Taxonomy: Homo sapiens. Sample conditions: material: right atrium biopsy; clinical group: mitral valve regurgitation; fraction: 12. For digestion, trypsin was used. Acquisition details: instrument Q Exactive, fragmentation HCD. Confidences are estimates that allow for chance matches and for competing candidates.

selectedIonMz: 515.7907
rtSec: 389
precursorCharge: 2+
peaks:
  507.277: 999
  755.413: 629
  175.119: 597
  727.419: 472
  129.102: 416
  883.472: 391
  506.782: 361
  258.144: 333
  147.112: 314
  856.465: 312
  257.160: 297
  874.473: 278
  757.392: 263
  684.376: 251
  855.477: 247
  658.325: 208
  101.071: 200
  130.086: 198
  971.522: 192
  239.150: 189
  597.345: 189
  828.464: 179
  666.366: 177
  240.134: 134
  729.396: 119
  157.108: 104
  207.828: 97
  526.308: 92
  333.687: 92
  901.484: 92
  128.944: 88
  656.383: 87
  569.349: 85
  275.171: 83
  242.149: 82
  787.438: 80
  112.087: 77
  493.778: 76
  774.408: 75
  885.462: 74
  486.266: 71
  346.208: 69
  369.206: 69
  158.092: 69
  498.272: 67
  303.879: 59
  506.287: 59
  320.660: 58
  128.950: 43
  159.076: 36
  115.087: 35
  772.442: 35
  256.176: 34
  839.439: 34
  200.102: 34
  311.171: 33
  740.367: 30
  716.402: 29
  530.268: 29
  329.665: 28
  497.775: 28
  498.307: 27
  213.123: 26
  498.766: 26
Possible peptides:
  RSANTQVVR - 98%
Chemical formula: C41H75N17O14; Theoretical neutral mass: 1029.5679 Da; Bond coverage: 7 of 8; Protein: Rho GTPase-activating protein 1 (ARHGAP1, Q07960); Protein's organism: Homo sapiens; Measured neutral mass: 1029.567 Da; Order taken from the database: N4-T5
Peak identities: 507.277 [prec-NH3^2], 175.119 [y1], 506.782 [prec-H2O^2], 856.465 [b8], 257.160 [y2-NH3], 874.473 [y8], 757.392 [b7], 658.325 [b6], 101.071 [Imm-Q], 828.464 [a8], 729.396 [a7], 157.108 [y1-H2O], 787.438 [y7], 112.087 [Imm-R-NH3], 158.092 [y1-NH3], 320.660 [b6-H2O^2], 839.439 [b8-NH3], 740.367 [b7-NH3], 716.402 [y6], 530.268 [b5], 329.665 [b6^2]
Further peaks fit a co-eluting peptide: VRGVNASAQK, 2+, precursor 515.29. Ions: 147.112 [y1], 256.176 [b2], 275.171 [y2], 346.208 [y3], 526.308 [b5], 597.345 [b6], 684.376 [b7], 755.413 [b8], 774.408 [y8], 883.472 [b9]